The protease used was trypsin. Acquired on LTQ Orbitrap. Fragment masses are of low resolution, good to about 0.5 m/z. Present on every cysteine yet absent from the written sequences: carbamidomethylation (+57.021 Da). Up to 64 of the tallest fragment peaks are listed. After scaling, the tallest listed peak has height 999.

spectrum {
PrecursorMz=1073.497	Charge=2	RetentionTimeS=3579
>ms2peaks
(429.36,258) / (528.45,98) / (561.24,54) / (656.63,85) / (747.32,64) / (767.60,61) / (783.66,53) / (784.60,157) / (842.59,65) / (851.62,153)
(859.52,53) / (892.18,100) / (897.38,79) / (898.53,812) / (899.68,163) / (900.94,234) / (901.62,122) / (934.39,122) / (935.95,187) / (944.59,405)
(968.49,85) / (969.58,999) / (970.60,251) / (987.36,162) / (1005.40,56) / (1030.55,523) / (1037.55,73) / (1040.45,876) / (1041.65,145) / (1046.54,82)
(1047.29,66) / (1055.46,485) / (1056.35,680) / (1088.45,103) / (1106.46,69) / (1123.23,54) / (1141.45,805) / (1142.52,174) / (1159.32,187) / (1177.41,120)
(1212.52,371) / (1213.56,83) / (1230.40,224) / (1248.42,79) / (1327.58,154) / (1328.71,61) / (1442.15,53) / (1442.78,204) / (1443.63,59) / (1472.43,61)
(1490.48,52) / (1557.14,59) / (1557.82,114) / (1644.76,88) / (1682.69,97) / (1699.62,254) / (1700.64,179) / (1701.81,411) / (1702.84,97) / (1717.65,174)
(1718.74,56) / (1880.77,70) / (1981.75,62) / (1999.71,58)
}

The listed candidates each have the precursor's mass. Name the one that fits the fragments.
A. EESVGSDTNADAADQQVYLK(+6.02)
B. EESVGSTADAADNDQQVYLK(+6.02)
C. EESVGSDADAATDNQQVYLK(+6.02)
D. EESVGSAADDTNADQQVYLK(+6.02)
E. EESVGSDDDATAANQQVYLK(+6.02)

Best fit: E

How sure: 0.99
Interpreted peaks:
- 429.36: y3 +YLK(+6.02)
- 528.45: y4 +V
- 656.63: y5 +Q
- 784.60: y6 +Q
- 898.53: y7 +N
- 969.58: y8 +A
- 1040.45: y9 +A
- 1141.45: y10 +T
- 1212.52: y11 +A
- 1327.58: y12 +D
- 1442.78: y13 +D
- 1557.82: y14 +D
- 1644.76: y15 +S
- 1701.81: y16 +G
- 851.62: y16++
- 900.94: y17++ +V
- 944.59: y18++ +S
- 934.39: b9
- 1005.40: b10 +A
- 1106.46: b11 +T
- 1177.41: b12 +A
- 1248.42: b13 +A
- 1490.48: b15 +NQ
- 1717.65: b17 +QV
- 1880.77: b18 +Y
- 767.60: y6-NH3
- 842.59: y16-H2O++
- 892.18: y17-H2O++
- 987.36: b10-H2O
- 1088.45: b11-H2O
- 1159.32: b12-H2O
- 1230.40: b13-H2O
- 1472.43: b15-H2O
- 1699.62: b17-H2O
- 561.24: a6
- 899.68: y7 isotope
- 970.60: y8 isotope
- 1142.52: y10 isotope
- 1213.56: y11 isotope
- 1328.71: y12 isotope
- 1443.63: y13 isotope
- 1700.64: b17-H2O isotope
- 1702.84: y16 isotope
- 1718.74: b17 isotope